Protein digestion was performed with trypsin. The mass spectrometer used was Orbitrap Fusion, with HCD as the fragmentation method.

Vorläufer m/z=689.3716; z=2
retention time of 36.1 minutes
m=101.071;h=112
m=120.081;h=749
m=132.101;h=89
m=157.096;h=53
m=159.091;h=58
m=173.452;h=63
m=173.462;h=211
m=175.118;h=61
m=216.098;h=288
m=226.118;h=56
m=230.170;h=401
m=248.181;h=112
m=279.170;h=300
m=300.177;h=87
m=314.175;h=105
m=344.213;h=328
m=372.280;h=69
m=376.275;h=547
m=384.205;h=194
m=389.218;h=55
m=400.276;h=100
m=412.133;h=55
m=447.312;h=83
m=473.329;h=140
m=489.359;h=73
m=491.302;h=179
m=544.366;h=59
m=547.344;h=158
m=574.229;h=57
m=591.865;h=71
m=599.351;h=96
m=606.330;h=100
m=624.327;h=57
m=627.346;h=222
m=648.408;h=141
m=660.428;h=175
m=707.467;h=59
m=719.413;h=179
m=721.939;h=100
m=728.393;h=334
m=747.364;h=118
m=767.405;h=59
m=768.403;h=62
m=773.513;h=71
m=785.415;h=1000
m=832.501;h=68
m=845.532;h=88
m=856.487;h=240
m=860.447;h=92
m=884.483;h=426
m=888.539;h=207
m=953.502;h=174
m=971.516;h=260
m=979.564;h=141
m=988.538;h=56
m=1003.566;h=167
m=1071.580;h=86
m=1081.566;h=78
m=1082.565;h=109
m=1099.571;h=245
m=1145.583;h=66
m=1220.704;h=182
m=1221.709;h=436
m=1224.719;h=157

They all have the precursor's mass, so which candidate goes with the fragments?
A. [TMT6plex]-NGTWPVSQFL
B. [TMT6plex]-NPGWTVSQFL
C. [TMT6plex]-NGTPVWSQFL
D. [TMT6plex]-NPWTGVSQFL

Answer: D

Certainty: confident, 99%
Assignments:
  132.101 y1
  279.170 y2
  344.213 b1
  627.346 b3
  728.393 b4
  785.415 b5
  884.483 b6
  971.516 b7
  1099.571 b8
  389.218 y3-H2O
  767.405 b5-H2O
  953.502 b7-H2O
  1081.566 b8-H2O
  599.351 a3
  856.487 a6
  1071.580 a8
  157.096 internal GV
  216.098 internal SQ
  101.071 imm. Q
  120.081 imm. F
  159.091 imm. W
  230.170 cleaved tag